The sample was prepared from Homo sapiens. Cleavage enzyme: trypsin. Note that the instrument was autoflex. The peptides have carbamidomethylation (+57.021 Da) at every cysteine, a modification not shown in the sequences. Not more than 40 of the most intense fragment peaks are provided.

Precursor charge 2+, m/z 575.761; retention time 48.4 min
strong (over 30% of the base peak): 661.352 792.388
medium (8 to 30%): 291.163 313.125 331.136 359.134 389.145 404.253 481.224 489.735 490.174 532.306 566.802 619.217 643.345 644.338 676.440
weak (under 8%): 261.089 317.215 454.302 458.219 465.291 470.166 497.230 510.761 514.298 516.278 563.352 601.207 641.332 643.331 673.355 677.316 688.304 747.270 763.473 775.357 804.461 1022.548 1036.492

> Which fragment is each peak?
y3 = 291.163 | y4 = 404.253 | y5 = 532.306 | y6 = 661.352 | y7 = 792.388 | y8++ = 489.735 | b3 = 359.134 | b4 = 490.174 | b5 = 619.217 | b6 = 747.270 | y5-H2O = 514.298 | y6-H2O = 643.345 | y7-NH3 = 775.357 | y8-NH3++ = 481.224 | b5-H2O = 601.207 | a3 = 331.136 | int ME = 261.089 | int MEQ = 389.145 | int EQIS = 458.219

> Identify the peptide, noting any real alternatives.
{"N[Deamidated]GWMEQISGK": "very strong"}

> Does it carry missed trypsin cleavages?
None.

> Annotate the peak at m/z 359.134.
m/z 359.134 is assigned as b3, that is, the first 3 residues (NGW), charge 1+.

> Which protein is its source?
Heterochromatin protein 1-binding protein 3 (HP1BP3, Q5SSJ5), residues 394 to 403.